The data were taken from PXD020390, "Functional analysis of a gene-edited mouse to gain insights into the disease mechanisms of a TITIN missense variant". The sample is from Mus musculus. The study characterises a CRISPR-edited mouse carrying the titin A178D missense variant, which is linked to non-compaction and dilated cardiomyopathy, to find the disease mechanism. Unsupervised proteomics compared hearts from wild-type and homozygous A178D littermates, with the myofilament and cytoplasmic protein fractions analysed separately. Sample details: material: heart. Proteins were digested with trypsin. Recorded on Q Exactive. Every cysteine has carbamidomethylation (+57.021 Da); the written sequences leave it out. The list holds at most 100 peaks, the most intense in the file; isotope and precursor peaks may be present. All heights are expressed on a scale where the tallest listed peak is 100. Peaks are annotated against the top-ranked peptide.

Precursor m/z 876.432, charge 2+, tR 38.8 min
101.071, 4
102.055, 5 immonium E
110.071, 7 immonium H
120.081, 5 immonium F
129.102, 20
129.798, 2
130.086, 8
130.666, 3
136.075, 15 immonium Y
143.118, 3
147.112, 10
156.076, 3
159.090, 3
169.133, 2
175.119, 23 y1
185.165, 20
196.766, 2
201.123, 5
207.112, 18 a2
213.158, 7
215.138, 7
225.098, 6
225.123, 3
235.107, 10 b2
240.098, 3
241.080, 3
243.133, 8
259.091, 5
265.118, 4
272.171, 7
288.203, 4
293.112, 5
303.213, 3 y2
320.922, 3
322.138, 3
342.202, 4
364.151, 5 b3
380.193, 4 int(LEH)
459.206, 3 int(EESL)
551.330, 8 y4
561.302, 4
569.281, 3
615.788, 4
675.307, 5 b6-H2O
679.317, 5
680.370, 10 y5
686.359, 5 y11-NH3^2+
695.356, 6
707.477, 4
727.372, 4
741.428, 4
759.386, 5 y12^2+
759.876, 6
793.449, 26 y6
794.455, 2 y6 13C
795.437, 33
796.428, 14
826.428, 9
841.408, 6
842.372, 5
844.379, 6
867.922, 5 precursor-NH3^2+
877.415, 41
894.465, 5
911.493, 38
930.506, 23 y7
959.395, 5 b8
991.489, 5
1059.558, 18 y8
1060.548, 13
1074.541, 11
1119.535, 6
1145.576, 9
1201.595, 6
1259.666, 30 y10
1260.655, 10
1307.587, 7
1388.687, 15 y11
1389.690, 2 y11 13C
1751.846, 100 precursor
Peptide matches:
* AYEESLEHLETFKR 99%
Formula: C78H118N20O26
Calculated monoisotopic mass: 1750.8526 Da
Intensity explained: 46%
Bonds covered: 10 of 13
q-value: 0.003
Precursor neutral mass: 1750.849 Da